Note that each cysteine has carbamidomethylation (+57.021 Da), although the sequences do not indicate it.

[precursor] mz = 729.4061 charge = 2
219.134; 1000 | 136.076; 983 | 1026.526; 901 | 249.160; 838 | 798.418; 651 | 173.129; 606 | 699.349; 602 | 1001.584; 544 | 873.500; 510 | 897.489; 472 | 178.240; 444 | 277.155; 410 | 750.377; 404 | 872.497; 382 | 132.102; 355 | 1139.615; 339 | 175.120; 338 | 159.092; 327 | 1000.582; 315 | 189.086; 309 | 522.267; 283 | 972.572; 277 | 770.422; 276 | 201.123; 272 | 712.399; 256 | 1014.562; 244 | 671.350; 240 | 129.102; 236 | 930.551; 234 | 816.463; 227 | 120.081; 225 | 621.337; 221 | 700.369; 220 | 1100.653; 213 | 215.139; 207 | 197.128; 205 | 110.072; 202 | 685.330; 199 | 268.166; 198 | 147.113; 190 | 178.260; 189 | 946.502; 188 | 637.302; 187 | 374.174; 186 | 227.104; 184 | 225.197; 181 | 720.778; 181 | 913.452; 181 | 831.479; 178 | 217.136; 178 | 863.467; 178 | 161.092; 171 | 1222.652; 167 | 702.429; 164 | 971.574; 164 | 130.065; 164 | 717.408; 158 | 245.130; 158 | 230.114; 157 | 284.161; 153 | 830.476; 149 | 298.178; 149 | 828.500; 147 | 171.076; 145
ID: FPELVGVVSLAGGGR
Chance of being right: 90%
Mods: none | Chemical formula: C66H108N18O19 | Monoisotopic mass: 1456.8038 Da | Mass error: -4.2 ppm | Share of listed intensity explained: 8% | Cleavages seen: 5 of 14 | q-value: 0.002 | Neutral mass: 1456.798 Da
Matched peaks: y10 at 872.497, y1 at 175.120, F immonium at 120.081, b3 at 374.174, a2 at 217.136, y11 at 971.574, b2 at 245.130

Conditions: The sample originates from Moorella thermoacetica ATCC 39073. Sample conditions: strain: ATCC 39073. Digestion of the proteins employed trypsin. Peptides were fragmented with HCD and the spectra were recorded on Orbitrap Fusion Lumos.